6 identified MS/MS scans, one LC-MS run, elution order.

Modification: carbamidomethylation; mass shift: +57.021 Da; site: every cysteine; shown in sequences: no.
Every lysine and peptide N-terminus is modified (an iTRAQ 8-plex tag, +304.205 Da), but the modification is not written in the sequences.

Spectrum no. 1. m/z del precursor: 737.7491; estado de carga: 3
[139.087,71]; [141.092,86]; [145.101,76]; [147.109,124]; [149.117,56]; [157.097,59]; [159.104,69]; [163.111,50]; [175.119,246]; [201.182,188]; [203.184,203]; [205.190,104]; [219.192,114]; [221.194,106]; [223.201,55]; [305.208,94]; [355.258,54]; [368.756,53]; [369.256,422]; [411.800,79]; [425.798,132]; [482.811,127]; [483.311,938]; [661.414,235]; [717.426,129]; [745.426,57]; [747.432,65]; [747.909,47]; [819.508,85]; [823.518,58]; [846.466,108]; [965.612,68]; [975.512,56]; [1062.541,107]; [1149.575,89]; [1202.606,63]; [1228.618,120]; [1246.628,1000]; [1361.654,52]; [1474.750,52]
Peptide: KLDPSSEETQTLVR (confidence 99%)
Modified residues: only the fixed ones; Precursor mass error: -5.1 ppm; Intensity explained: 60%; Backbone bonds with an ion: 9 of 13; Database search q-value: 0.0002; Measured neutral mass: 2210.225 Da
Peak identities:
- 175.119: y1
- 369.256: b1++
- 425.798: b2++
- 483.311: b3++
- 717.426: y6
- 747.909: b8++
- 846.466: y7
- 965.612: b3
- 975.512: y8
- 1062.541: y9
- 1149.575: y10
- 1228.618: y11-H2O
- 1246.628: y11
- 1361.654: y12
- 1474.750: y13

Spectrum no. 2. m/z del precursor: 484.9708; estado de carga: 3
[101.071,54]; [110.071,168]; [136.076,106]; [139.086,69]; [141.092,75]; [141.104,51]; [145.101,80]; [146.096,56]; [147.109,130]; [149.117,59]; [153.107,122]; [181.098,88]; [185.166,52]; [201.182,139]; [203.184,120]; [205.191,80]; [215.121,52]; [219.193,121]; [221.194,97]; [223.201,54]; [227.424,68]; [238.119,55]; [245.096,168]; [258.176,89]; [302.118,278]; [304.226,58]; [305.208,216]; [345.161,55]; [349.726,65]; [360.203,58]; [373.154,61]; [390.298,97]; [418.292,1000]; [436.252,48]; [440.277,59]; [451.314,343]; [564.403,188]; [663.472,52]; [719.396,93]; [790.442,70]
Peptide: LPM[Oxidation]GAVIK (confidence 99%)
Modified residues: oxidation on M3; Precursor mass error: -6.2 ppm; Intensity explained: 43%; Backbone bonds with an ion: 5 of 7; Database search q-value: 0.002; Measured neutral mass: 1451.891 Da
Peak identities:
- 305.208: cleaved tag
- 373.154: int. PM[Oxidation]GA
- 390.298: a1
- 418.292: b1
- 451.314: y1
- 564.403: y2
- 663.472: y3
- 719.396: b4
- 790.442: b5

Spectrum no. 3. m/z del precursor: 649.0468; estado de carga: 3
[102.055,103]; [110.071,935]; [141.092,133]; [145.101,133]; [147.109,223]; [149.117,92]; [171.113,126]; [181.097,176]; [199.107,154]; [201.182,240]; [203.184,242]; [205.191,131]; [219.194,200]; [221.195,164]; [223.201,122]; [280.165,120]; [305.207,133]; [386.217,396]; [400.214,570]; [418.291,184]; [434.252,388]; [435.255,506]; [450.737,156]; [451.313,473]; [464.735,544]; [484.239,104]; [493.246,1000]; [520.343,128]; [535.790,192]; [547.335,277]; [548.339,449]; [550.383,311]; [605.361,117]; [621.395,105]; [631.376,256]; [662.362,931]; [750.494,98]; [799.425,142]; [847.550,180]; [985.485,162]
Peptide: LEDHEGLPTVVK (confidence 99%)
Modified residues: only the fixed ones; Precursor mass error: +2.3 ppm; Intensity explained: 58%; Backbone bonds with an ion: 10 of 11; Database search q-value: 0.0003; Measured neutral mass: 1944.119 Da
Peak identities:
- 102.055: imm. E
- 110.071: imm. H
- 171.113: int. GL
- 181.097: int. PT-H2O
- 199.107: int. PT
- 400.214: b4++
- 418.291: b1
- 451.313: y1
- 464.735: b5++
- 484.239: b6-H2O++
- 493.246: b6++
- 547.335: b2
- 550.383: y2
- 662.362: b3
- 750.494: y4
- 799.425: b4
- 847.550: y5
- 985.485: b6

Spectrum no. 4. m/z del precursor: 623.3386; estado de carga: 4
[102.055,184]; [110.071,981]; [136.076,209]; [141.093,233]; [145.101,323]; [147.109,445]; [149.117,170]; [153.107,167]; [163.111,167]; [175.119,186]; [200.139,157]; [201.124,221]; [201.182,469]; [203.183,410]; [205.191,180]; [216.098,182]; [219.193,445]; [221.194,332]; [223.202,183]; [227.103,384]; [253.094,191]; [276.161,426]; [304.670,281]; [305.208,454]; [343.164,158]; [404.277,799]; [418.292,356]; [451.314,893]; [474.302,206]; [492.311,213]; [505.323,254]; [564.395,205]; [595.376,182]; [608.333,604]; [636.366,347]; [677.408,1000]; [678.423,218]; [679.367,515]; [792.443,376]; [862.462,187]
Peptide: VM[Oxidation]GALNTVVENLHDPEK (confidence 90%)
Modified residues: oxidation on M2; Precursor mass error: -6.3 ppm; Intensity explained: 42%; Backbone bonds with an ion: 6 of 16; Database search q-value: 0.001; Measured neutral mass: 2489.325 Da
Peak identities:
- 102.055: imm. E
- 110.071: imm. H
- 305.208: cleaved tag
- 404.277: b1
- 451.314: y1
- 608.333: b3
- 677.408: y3
- 679.367: b4
- 792.443: b5

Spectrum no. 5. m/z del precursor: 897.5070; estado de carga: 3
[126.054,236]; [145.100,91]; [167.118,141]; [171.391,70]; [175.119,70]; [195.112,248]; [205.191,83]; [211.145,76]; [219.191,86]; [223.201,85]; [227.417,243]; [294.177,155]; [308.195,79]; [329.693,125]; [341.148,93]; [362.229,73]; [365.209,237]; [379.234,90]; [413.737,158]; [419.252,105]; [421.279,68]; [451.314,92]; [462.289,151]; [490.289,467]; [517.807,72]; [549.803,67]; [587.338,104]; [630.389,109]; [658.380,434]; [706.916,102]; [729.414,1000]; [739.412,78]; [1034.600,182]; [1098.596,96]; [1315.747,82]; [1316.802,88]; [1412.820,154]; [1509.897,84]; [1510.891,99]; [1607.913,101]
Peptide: GGAPAAPPPPPPPLAPPLIM[Oxidation]ENLR (confidence 90%)
Modified residues: oxidation on M20; Precursor mass error: +2.2 ppm; Intensity explained: 55%; Backbone bonds with an ion: 8 of 23; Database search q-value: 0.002; Measured neutral mass: 2689.499 Da
Peak identities:
- 167.118: int. PP-CO
- 175.119: y1
- 195.112: int. PP
- 211.145: int. PL
- 308.195: int. PPL
- 362.229: b1
- 379.234: int. PPLA
- 419.252: b2
- 421.279: int. PPLI
- 462.289: a3
- 490.289: b3
- 549.803: y9++
- 587.338: b4
- 658.380: b5
- 729.414: b6
- 1098.596: y9
- 1412.820: y13-CH4SO

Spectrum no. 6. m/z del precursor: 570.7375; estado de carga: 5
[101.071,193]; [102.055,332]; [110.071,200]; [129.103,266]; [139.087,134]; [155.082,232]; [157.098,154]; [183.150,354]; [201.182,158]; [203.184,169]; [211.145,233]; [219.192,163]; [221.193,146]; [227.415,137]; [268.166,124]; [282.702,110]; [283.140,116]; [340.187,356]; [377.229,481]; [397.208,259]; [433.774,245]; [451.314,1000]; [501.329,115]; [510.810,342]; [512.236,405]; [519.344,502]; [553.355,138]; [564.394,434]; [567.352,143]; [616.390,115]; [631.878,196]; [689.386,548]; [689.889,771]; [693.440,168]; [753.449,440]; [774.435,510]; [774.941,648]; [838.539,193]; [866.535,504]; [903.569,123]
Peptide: TLPHLPGLEDLGVQATPLELK (confidence 99%)
Modified residues: only the fixed ones; Precursor mass error: -0.4 ppm; Intensity explained: 82%; Backbone bonds with an ion: 13 of 20; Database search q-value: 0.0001; Measured neutral mass: 2848.651 Da
Peak identities:
- 101.071: imm. Q
- 102.055: imm. E
- 110.071: imm. H
- 129.103: int. GV-CO
- 155.082: int. PG
- 157.098: int. GV
- 268.166: int. LPG
- 282.702: y2++
- 340.187: int. PLE
- 377.229: b4++
- 397.208: int. PGLE
- 433.774: b5++
- 451.314: y1
- 501.329: b2-H2O
- 510.810: b7++
- 519.344: b2
- 564.394: y2
- 567.352: b8++
- 616.390: b3
- 631.878: b9++
- 689.386: b10++
- 689.889: b10++ 13C
- 693.440: y3
- 753.449: b4
- 774.435: b12++
- 774.941: b12++ 13C
- 838.539: a5
- 866.535: b5
- 903.569: y5

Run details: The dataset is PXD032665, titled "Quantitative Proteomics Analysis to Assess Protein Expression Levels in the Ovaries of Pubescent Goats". The sample under study is from Capra hircus. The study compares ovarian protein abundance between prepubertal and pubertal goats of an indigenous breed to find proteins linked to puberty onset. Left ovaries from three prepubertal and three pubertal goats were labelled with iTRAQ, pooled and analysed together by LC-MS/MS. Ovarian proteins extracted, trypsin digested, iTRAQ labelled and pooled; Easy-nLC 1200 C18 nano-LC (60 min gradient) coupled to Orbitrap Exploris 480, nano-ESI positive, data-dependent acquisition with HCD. Experimental condition: strain: Anhui white goat; material: ovary; itraq mix: prepubertal and pubertal ovaries. Proteins were cut into peptides with trypsin.